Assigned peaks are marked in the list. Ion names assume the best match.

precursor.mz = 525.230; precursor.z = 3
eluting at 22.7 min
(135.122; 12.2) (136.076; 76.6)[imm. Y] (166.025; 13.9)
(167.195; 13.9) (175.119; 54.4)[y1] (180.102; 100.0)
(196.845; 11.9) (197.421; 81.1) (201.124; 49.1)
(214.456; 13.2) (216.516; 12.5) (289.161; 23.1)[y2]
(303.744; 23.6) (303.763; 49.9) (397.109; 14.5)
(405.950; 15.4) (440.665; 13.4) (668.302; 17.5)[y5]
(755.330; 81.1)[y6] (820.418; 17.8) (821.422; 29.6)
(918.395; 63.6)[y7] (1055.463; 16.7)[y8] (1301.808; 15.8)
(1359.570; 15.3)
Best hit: IM[Oxidation]NGSHYSYSENR
Match probability: 99%
Elemental formula: C65H96N20O24S
Cleavages seen: 6 of 12
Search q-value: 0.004
Protein: protein deglycase (PARK7, F6WPB4)
Location: 152-164
Taxon: Equus caballus
Neutral mass: 1572.668 Da
Residues the ladder does not order: I1-S5, Y9-E11

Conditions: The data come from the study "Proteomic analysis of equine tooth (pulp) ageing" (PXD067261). The sample is from Equus caballus. Cleavage enzyme: trypsin. Instrument used: Q Exactive HF.